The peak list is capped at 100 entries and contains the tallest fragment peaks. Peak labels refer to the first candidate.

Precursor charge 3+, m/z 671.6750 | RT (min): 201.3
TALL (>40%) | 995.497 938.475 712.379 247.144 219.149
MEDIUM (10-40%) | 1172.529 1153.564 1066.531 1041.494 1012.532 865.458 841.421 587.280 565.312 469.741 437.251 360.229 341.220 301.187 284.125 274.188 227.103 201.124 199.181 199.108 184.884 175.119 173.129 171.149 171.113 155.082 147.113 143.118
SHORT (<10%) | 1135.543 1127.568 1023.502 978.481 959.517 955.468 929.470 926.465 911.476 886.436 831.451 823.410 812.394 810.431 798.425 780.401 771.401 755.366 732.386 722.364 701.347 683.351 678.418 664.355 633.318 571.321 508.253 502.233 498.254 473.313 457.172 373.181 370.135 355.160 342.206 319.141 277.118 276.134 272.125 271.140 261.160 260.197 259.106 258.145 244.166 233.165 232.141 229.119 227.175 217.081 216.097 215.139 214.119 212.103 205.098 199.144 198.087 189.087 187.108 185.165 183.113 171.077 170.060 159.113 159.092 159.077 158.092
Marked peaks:
y1 175.12
y2 274.19
y3 437.25
y4 565.31
y5 712.38
y6 841.42
y7 938.48
y7++ 469.74
y8 995.50
y8++ 498.25
y9 1066.53
y10 1153.56
b2 247.14
b3 360.23
b4 473.31
y1-NH3 158.09
y6-H2O 823.41
b9-H2O 929.47
a2 219.15
internal GP 155.08
internal SA 159.08
internal SQ-H2O 198.09
internal PE-CO 199.11
internal LI-CO 199.18
internal ID-CO 201.12
internal SQ 216.10
internal PE 227.10
internal LI 227.18
internal ID 229.12
internal FL-CO 233.17
internal EF-H2O 259.11
internal FL 261.16
internal FQ 276.13
internal EF 277.12
internal GPE 284.13
internal AGPE 355.16
internal PEFQ 502.23
Top hit: VFLIDGSQSAGPEFQYVR
Match confidence: 99%
Not ruled out: none found
Modified residues: none | Mass error: +1.4 ppm | Share of listed intensity explained: 63% | Backbone bonds with an ion: 13 of 17 | Source protein: Collagen alpha-3(VI) chain (COL6A3, P12111) | Measured neutral mass: 2012.003 Da

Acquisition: Derived from Homo sapiens. Experimental condition: material: high-grade serous ovarian tumour tissue; clinical group: high-grade serous ovarian cancer. The fragments were produced by HCD.